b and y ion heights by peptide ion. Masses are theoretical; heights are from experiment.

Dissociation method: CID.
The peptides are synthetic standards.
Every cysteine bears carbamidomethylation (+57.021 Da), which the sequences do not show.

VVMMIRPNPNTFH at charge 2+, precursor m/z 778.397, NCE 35
303.145/7 [y2],330.185/4 [b3],365.169/1 [y6(2+)],404.193/5 [y3],
414.235/1 [b7(2+)],461.225/4 [b4],471.257/2 [b8(2+)],491.746/2 [y8(2+)],
518.236/7 [y4],548.288/5 [y9(2+)],574.309/4 [b5],613.809/10 [y10(2+)],
615.289/29 [y5],627.328/8 [b11(2+)],679.329/41 [y11(2+)],728.863/10 [y12(2+)],
729.331/10 [y6],730.410/43 [b6],826.384/36 [y7],827.463/7 [b7],
941.506/40 [b8],982.485/25 [y8],1038.559/3 [b9],1095.569/15 [y9],
1152.602/14 [b10],1226.610/7 [y10],1253.649/30 [b11],1357.650/11 [y11],
1400.718/100 [b12]

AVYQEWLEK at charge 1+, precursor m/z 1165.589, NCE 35
334.176/2 [b3],389.239/10 [y3],462.235/2 [b4],575.319/100 [y4],
591.277/44 [b5],704.361/37 [y5],777.357/80 [b6],832.420/27 [y6],
890.441/100 [b7],995.483/99 [y7],1019.483/64 [b8],1094.552/4 [y8]

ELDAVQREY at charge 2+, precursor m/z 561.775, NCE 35
182.081/10 [y1],243.134/4 [b2],298.145/1 [y4(2+)],311.124/4 [y2],
347.680/1 [y5(2+)],358.161/3 [b3],383.198/11 [y6(2+)],406.717/1 [b7(2+)],
429.198/5 [b4],440.712/7 [y7(2+)],467.225/46 [y3],471.238/19 [b8(2+)],
497.254/1 [y8(2+)],528.266/18 [b5],595.283/100 [y4],656.325/6 [b6],
694.352/35 [y5],765.389/11 [y6],812.426/7 [b7],880.416/21 [y7],
941.469/14 [b8],993.500/1 [y8]